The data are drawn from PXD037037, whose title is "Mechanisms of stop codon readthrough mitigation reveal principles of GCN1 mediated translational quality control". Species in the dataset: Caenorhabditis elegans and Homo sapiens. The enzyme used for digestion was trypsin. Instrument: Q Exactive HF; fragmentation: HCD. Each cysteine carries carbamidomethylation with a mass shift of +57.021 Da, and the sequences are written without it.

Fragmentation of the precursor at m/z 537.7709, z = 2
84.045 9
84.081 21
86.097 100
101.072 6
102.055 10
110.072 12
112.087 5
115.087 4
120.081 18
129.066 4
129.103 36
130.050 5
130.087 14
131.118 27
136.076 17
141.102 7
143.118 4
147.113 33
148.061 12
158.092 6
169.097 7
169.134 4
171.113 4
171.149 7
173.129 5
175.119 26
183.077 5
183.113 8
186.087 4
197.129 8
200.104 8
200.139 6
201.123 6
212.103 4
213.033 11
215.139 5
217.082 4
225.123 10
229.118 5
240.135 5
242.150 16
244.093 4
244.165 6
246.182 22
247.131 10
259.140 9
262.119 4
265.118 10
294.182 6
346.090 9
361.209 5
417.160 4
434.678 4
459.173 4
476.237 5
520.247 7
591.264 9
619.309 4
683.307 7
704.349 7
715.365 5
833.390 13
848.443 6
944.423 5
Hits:
- LQEIDDDVK, 0.99
Modified residues: none; Molecular formula: C45H75N11O19; Precursor error: +3.0 ppm; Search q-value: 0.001
Peak identities:
y1	147.113
y2	246.182
y3	361.209
y4	476.237
y5	591.264
y6	704.349
y7	833.390
b2	242.150
y1-H2O	129.103
y1-NH3	130.087
y8-NH3	944.423
b2-NH3	225.123
internal DDD	346.090
internal IDDD	459.173
Imm-E-H2O	84.045
Imm-K-NH3	84.081
Imm-L/I	86.097
Imm-Q	101.072
Imm-E	102.055